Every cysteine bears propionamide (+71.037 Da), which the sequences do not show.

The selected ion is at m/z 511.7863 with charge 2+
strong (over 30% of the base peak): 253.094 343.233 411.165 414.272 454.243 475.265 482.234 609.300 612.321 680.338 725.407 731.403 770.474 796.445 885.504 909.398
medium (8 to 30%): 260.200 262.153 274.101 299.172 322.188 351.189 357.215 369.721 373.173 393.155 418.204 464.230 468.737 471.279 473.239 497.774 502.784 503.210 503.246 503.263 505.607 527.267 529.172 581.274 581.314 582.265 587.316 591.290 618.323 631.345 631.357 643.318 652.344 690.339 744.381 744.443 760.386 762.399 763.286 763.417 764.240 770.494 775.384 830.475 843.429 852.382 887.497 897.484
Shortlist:
1) HDSAVVAPVK, 0.99
Modifications: none | Formula: C45H75N13O14 | Calculated monoisotopic mass: 1021.5556 Da | Precursor mass error: +2.3 ppm | Intensity explained: 36% | Species: Homo sapiens | Specificity: one end was not made by the enzyme | Residues whose order the peaks leave open: S3-A4, P8-K10
Peak identities: 253.09 is b_2 | 343.23 is y_3 | 357.22 is int. SAVV | 373.17 is int. DSAV | 393.16 is b_4-H2O | 411.17 is b_4 | 414.27 is y_4 | 502.78 is parent-H2O^2+ | 591.29 is b_6-H2O | 609.30 is b_6 | 652.34 is a_7 | 680.34 is b_7 | 770.47 is y_8 | 885.50 is y_9

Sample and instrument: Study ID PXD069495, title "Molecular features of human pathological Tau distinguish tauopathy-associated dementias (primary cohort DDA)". The sample is from Homo sapiens. The sample: material: cerebral cortex; clinical group: Alzheimer disease; extract: sarkosyl-insoluble fraction. Enzyme used for proteolysis: trypsin. The instrument in this experiment was timsTOF Pro.